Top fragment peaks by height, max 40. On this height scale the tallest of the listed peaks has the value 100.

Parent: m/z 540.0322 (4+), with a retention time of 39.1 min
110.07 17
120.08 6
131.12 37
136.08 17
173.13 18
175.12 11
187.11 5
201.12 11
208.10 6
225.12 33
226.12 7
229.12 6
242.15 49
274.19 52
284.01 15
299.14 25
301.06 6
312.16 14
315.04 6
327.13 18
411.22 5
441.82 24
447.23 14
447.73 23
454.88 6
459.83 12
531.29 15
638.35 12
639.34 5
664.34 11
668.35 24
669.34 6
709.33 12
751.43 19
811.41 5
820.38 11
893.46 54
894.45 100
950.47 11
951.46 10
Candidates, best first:
1) LQN[Deamidated]AHTGLDLTVPQHQEVR: 0.50
2) LQNAHTGLDLTVPQ[Deamidated]HQEVR: 0.40
The peaks do not settle the modification site.
Protein match: HCLS1-binding protein 3 (HS1BP3, Q53T59)
Taxon: Homo sapiens
Precursor neutral mass: 2156.100 Da
Peaks accounted for, assuming the first:
110.07 17 imm H
120.08 6 unknown
131.12 37 unknown
136.08 17 unknown
173.13 18 unknown
175.12 11 y1
187.11 5 unknown
201.12 11 unknown
208.10 6 unknown
225.12 33 b2-NH3
226.12 7 unknown
229.12 6 unknown
242.15 49 b2
274.19 52 y2
284.01 15 unknown
299.14 25 unknown
301.06 6 unknown
312.16 14 unknown
315.04 6 unknown
327.13 18 unknown
411.22 5 unknown
441.82 24 unknown
447.23 14 y7++
447.73 23 unknown
454.88 6 unknown
459.83 12 unknown
531.29 15 y4
638.35 12 unknown
639.34 5 unknown
664.34 11 unknown
668.35 24 y5
669.34 6 unknown
709.33 12 unknown
751.43 19 unknown
811.41 5 unknown
820.38 11 unknown
893.46 54 y7
894.45 100 unknown
950.47 11 unknown
951.46 10 b9

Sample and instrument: Sample organism: Homo sapiens. The protease here was trypsin. Peptide fragmentation: HCD.